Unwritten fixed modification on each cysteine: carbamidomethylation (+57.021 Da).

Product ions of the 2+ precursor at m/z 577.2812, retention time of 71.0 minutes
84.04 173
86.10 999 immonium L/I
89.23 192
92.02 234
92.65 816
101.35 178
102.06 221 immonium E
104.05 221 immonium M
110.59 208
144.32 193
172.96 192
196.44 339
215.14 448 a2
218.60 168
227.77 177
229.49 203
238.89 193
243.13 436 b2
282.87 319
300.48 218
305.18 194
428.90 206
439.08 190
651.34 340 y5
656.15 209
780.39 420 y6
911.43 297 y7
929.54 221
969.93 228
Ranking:
1. LEMEIAEYR 90%
Chemical formula: C50H80N12O17S
Precursor error: -0.6 ppm
Share of listed intensity explained: 40%
Cleavages seen: 3 of 8
Precursor neutral mass: 1152.548 Da
Residues whose order the peaks leave open: L1-E2, I5-R9

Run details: Sample species: Sparus aurata. Sample details: material: skin mucus; treatment: hypoxia. The peptides come from proteins digested with trypsin. MS used: Q Exactive.